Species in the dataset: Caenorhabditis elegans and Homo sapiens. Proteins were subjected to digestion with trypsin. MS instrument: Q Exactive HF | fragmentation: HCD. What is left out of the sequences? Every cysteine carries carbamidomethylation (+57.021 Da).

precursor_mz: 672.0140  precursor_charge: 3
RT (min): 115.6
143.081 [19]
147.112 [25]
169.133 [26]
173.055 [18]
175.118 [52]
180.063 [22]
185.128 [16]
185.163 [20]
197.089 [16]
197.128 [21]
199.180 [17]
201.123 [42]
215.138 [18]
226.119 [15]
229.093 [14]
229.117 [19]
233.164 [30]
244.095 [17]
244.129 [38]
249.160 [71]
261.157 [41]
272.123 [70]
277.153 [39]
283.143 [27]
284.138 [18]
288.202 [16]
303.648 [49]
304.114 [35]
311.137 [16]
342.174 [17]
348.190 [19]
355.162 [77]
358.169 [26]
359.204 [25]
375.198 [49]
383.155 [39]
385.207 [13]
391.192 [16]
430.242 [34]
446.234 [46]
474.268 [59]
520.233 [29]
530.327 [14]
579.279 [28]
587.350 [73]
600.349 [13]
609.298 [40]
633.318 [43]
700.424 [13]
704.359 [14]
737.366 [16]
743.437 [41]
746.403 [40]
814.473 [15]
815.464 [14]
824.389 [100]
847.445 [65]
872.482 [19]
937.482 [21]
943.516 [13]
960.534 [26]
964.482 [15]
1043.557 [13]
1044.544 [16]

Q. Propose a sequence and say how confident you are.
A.
#1 YLALQDLM(ox)LLSQYSPSR (99%)

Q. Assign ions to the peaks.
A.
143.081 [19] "n/a"
147.112 [25] "n/a"
169.133 [26] "n/a"
173.055 [18] "n/a"
175.118 [52] "y1"
180.063 [22] "n/a"
185.128 [16] "n/a"
185.163 [20] "n/a"
197.089 [16] "n/a"
197.128 [21] "n/a"
199.180 [17] "n/a"
201.123 [42] "n/a"
215.138 [18] "n/a"
226.119 [15] "n/a"
229.093 [14] "n/a"
229.117 [19] "n/a"
233.164 [30] "n/a"
244.095 [17] "n/a"
244.129 [38] "n/a"
249.160 [71] "a2"
261.157 [41] "n/a"
272.123 [70] "n/a"
277.153 [39] "b2"
283.143 [27] "n/a"
284.138 [18] "n/a"
288.202 [16] "n/a"
303.648 [49] "n/a"
304.114 [35] "n/a"
311.137 [16] "n/a"
342.174 [17] "y3-NH3"
348.190 [19] "b3"
355.162 [77] "n/a"
358.169 [26] "n/a"
359.204 [25] "y3"
375.198 [49] "n/a"
383.155 [39] "n/a"
385.207 [13] "n/a"
391.192 [16] "n/a"
430.242 [34] "n/a"
446.234 [46] "y4"
474.268 [59] "n/a"
520.233 [29] "n/a"
530.327 [14] "n/a"
579.279 [28] "n/a"
587.350 [73] "n/a"
600.349 [13] "n/a"
609.298 [40] "y5"
633.318 [43] "n/a"
700.424 [13] "n/a"
704.359 [14] "b6"
737.366 [16] "y6"
743.437 [41] "n/a"
746.403 [40] "n/a"
814.473 [15] "n/a"
815.464 [14] "n/a"
824.389 [100] "y7"
847.445 [65] "n/a"
872.482 [19] "n/a"
937.482 [21] "y8"
943.516 [13] "n/a"
960.534 [26] "n/a"
964.482 [15] "b8"
1043.557 [13] "n/a"
1044.544 [16] "n/a"
Probable second peptide in the scan: DGVFLYFEDNAGVIVNNK [z=3] - 147.112 (y1); 173.055 (b2); 261.157 (y2); 272.123 (b3); 375.198 (y3); 474.268 (y4); 587.350 (y5); 743.437 (y7); 814.473 (y8)